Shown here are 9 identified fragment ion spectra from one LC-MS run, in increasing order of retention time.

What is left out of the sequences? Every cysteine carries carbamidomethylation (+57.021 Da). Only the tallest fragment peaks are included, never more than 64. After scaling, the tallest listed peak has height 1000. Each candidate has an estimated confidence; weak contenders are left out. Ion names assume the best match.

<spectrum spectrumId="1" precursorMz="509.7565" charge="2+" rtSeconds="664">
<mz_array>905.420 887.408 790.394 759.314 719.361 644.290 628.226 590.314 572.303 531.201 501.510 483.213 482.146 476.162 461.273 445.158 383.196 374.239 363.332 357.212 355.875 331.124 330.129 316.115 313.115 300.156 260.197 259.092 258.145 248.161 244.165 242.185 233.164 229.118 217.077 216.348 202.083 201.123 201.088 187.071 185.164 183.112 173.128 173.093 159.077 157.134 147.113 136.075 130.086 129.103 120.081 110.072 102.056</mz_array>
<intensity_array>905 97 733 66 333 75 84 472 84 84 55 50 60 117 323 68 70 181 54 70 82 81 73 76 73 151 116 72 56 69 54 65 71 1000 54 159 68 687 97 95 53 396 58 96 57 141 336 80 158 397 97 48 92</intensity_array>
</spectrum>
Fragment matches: {"b2": 229.118, "y8": 905.420, "y7": 790.394, "a2": 201.123, "y5": 590.314, "y1-H2O": 129.103, "y1": 147.113, "y6": 719.361, "y4": 461.273, "y3": 374.239, "y1-NH3": 130.086, "b3": 300.156, "y2": 260.197, "y8-H2O": 887.408, "int. AE": 201.088, "int. AE-CO": 173.093, "int. DA": 187.071, "imm. E": 102.056, "y5-H2O": 572.303, "int. ESN": 331.124, "int. DAE": 316.115, "int. AEE": 330.129, "int. ESN-H2O": 313.115, "int. EE": 259.092, "y3-NH3": 357.212, "int. DAEE": 445.158, "int. SN": 202.083, "b7": 759.314, "y2-H2O": 242.185, "int. DA-CO": 159.077}
Putative peptide: IDAEESNIK
Estimated probability: 99%
Calculated mass: 1017.4979 Da
Share of listed intensity explained: 78%
Cleavages seen: 8 of 8
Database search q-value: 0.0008
Protein: Uncharacterized protein (H312_03104, A0A059EXN5)
Location: 114-122
Protein's organism: Anncaliia algerae
Neutral mass: 1017.498 Da

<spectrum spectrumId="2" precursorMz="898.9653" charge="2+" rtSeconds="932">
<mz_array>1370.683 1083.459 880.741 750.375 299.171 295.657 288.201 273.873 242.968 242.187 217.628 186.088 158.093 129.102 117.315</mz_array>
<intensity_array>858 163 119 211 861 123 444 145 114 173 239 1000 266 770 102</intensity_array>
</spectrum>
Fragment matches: {"b2": 186.088, "b3": 299.171, "y13": 1370.683, "y2": 288.201, "a2": 158.093, "int. IK": 242.187}
Putative peptide: NAIKPQGDNVVGSNDLR
Estimated probability: 90%
Calculated mass: 1795.9177 Da
Share of listed intensity explained: 64%
Cleavages seen: 4 of 16
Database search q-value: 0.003
Protein: Ricin B lectin domain-containing protein (H312_02904, A0A059EYA7)
Location: 34-50
Protein's organism: Anncaliia algerae
Neutral mass: 1795.916 Da

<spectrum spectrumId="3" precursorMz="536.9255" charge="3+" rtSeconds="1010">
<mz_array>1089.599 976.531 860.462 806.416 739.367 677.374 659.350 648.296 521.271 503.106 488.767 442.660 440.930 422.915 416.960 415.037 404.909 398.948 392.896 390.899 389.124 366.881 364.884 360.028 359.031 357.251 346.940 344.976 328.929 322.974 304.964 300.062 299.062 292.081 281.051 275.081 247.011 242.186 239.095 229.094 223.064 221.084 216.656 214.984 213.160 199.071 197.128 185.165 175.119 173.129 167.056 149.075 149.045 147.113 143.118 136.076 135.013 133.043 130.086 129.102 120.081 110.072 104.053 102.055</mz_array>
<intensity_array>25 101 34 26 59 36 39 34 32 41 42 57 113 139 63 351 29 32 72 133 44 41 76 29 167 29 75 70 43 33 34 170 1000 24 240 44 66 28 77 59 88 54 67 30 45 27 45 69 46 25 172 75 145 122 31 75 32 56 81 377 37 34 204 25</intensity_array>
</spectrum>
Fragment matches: {"y1-H2O": 129.102, "imm. M": 104.053, "y1": 147.113, "y8": 976.531, "y1-NH3": 130.086, "imm. Y": 136.076, "y12++": 739.367, "imm. C(cam)": 133.043, "y8++": 488.767, "y11++": 659.350, "y5": 677.374, "y4": 521.271, "y6": 806.416, "imm. E": 102.055, "y9": 1089.599, "b2": 292.081}
Putative peptide: MCNNLGIERPNYK
Estimated probability: 99%
Calculated mass: 1607.7548 Da
Share of listed intensity explained: 23%
Cleavages seen: 8 of 12
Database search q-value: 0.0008
Protein: Tubulin alpha chain (H312_02570, A0A059EZ94)
Location: 220-232
Protein's organism: Anncaliia algerae
Neutral mass: 1607.755 Da

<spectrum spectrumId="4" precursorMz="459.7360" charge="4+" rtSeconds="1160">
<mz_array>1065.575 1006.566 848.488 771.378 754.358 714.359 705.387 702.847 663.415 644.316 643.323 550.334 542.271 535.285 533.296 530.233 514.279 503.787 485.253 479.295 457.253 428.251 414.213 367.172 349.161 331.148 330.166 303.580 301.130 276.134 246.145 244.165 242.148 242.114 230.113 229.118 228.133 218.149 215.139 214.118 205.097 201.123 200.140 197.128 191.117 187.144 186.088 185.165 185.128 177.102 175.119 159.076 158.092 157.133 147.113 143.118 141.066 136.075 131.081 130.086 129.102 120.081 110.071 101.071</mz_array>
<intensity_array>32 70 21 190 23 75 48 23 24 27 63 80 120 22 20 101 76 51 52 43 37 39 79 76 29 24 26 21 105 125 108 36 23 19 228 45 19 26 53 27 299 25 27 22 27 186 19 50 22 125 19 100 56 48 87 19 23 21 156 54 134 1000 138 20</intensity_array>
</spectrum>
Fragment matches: {"imm. F": 120.081, "imm. H": 110.071, "y1-H2O": 129.102, "y1": 147.113, "b4-H2O": 414.213, "y1-NH3": 130.086, "y9": 1065.575, "b2": 214.118, "y2-H2O": 200.140, "y2": 218.149, "y2-NH3": 201.123, "y12++": 702.847, "y9++": 533.296, "imm. Q": 101.071}
Putative peptide: VNAFDSHPCHIQIVAK
Estimated probability: 90%
Calculated mass: 1834.9148 Da
Share of listed intensity explained: 34%
Cleavages seen: 5 of 15
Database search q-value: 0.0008
Protein: Ribosomal protein L22 (H312_00889, A0A059F431)
Location: 136-151
Protein's organism: Anncaliia algerae
Neutral mass: 1834.915 Da

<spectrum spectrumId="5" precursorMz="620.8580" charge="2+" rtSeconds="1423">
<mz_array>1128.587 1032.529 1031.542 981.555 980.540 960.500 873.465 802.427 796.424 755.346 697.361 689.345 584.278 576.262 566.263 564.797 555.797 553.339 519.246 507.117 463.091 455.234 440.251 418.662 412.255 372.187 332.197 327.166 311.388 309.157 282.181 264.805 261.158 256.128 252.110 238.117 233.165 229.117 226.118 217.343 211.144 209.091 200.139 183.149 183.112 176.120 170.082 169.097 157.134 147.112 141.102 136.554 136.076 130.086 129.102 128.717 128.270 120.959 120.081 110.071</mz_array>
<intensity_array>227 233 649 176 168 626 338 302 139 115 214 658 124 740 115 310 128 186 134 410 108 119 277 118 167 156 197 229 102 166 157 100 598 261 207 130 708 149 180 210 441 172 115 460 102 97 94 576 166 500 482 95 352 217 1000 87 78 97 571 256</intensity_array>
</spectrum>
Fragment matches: {"y1-H2O": 129.102, "a2": 233.165, "b2": 261.158, "imm. F": 120.081, "y1": 147.112, "imm. H": 110.071, "y1-NH3": 130.086, "y6": 697.361, "b3": 332.197, "y9": 980.540, "y7": 796.424, "y5": 584.278, "y4": 455.234, "y5-H2O": 566.263}
Putative peptide: FIAIVLENHGK
Estimated probability: 99%
Calculated mass: 1239.6976 Da
Share of listed intensity explained: 30%
Cleavages seen: 7 of 10
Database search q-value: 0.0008
Protein: Probable threonine--tRNA ligase, cytoplasmic (H312_02839, A0A059EYF6)
Location: 454-464
Protein's organism: Anncaliia algerae
Neutral mass: 1239.701 Da
Likely co-fragmented peptide: LPASALLGEENK/2 at m/z 621.34, with b2 211.144, b3 282.181, b5 440.251, y5 576.262, y6 689.345, y7 802.427, y8 873.465, y9 960.500, y11 1128.587

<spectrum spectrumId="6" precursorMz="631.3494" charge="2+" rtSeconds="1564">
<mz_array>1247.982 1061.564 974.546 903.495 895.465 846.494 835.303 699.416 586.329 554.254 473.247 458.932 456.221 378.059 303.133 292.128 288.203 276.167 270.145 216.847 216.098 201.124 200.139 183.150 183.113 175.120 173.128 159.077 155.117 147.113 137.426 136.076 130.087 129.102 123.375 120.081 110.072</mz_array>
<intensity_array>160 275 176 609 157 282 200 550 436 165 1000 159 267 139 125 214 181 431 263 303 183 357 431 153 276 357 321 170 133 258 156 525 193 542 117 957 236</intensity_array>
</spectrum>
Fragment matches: {"y4": 473.247, "imm. F": 120.081, "y8": 903.495, "y6": 699.416, "y5": 586.329, "y1": 175.120, "b2": 201.124, "a2": 173.128, "y7": 846.494, "b2-H2O": 183.113, "y10": 1061.564, "y4-NH3": 456.221, "b3-H2O": 270.145, "int. SAG": 216.098, "y9": 974.546, "int. SA": 159.077, "int. SSAG": 303.133}
Putative peptide: LSSAGFIIPNSR
Estimated probability: 99%
Calculated mass: 1260.6826 Da
Share of listed intensity explained: 58%
Cleavages seen: 8 of 11
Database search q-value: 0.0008
Protein: Uncharacterized protein (H312_03032, A0A059EXF8)
Location: 315-326
Protein's organism: Anncaliia algerae
Neutral mass: 1260.684 Da

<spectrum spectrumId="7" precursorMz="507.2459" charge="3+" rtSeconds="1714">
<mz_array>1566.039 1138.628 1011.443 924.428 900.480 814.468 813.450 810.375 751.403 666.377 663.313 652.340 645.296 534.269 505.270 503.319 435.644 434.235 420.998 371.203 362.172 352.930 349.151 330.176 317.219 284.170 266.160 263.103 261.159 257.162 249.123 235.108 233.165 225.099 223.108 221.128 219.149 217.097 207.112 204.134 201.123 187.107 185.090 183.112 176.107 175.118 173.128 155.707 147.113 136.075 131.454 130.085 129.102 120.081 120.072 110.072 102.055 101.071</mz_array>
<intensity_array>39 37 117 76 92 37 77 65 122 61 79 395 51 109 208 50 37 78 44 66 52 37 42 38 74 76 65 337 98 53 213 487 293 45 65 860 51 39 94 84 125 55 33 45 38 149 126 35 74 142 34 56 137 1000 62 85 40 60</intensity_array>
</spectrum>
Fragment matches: {"imm. F": 120.081, "a2": 221.128, "int. FS": 235.108, "int. FI-CO": 233.165, "b2": 249.123, "imm. Y": 136.075, "y1-H2O": 129.102, "y8": 1011.443, "y4": 534.269, "int. FI": 261.159, "int. FS-CO": 207.112, "imm. H": 110.072, "y5": 663.313, "y2": 284.170, "y7": 924.428, "y1": 147.113, "y3": 371.203, "y6": 810.375, "y2-H2O": 266.160, "y1-NH3": 130.085, "y5-H2O": 645.296, "int. SH": 225.099, "int. FSN": 349.151, "imm. E": 102.055, "int. FS-H2O": 217.097}
Putative peptide: TFIFSNFEYSHK
Estimated probability: 99%
Calculated mass: 1518.7143 Da
Share of listed intensity explained: 61%
Cleavages seen: 9 of 11
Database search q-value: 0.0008
Protein: tryptophan--tRNA ligase (H312_00780, A0A059F3F9)
Location: 148-159
Protein's organism: Anncaliia algerae
Neutral mass: 1518.716 Da

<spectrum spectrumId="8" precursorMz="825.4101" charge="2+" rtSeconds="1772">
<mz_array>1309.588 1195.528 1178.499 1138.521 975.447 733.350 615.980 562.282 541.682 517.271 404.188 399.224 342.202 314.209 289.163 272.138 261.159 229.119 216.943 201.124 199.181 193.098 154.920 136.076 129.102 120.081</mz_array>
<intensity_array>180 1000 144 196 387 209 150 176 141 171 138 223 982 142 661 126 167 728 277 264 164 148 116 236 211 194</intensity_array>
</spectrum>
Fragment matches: {"y10": 1195.528, "b3": 342.202, "b2": 229.119, "y2": 289.163, "y8": 975.447, "a2": 201.124, "imm. Y": 136.076, "int. DLIG": 399.224, "y6": 733.350, "y9": 1138.521, "y4": 517.271, "y10-NH3": 1178.499, "a3": 314.209, "y3": 404.188, "y2-NH3": 272.138}
Putative peptide: IDLIGYNQSEIDNR
Estimated probability: 99%
Calculated mass: 1648.8057 Da
Share of listed intensity explained: 74%
Cleavages seen: 9 of 13
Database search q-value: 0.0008
Protein: Small GTP-binding protein domain (H312_01419, A0A059F213)
Location: 126-139
Protein's organism: Anncaliia algerae
Neutral mass: 1648.806 Da

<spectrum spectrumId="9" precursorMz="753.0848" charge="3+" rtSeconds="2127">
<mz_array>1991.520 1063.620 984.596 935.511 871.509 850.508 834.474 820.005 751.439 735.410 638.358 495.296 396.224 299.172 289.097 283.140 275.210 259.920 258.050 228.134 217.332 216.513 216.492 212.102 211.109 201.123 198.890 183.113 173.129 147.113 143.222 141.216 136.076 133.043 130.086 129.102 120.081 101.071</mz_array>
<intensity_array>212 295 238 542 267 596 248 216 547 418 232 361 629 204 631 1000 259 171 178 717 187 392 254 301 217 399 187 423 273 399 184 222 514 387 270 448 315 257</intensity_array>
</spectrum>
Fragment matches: {"int. PNA": 283.140, "int. PNAL": 396.224, "b8": 850.508, "b7": 751.439, "y8": 935.511, "y1-H2O": 129.102, "y6": 735.410, "y1": 147.113, "imm. C(cam)": 133.043, "y1-NH3": 130.086, "imm. Q": 101.071, "y7": 834.474, "b6": 638.358, "int. NAL": 299.172}
Putative peptide: KLNPNALVCQALTVM(+15.99)NTIIK
Estimated probability: 90%
Calculated mass: 2256.2334 Da
Share of listed intensity explained: 45%
Cleavages seen: 7 of 19
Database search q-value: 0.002
Protein: Polar tube protein 2 (H312_03393, A0A059EWU7)
Location: 150-169
Protein's organism: Anncaliia algerae
Neutral mass: 2256.233 Da

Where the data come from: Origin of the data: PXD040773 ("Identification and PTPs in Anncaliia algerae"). Origin (species): Anncaliia algerae. The study sought new polar tube proteins of the microsporidian Anncaliia algerae. Polar tubes were purified from germinated spores, and their proteins were extracted in three ways (total extract, SDS extract, and sequential SDS then DTT extract) and identified by LC-MS/MS. Conditions of this sample: material: purified polar tubes from germinated spores; extract: total extract: 2.5% SDS with 100 mM DTT. The proteins underwent trypsin digestion. Peptides were fragmented with HCD and the spectra were recorded on Q Exactive HF.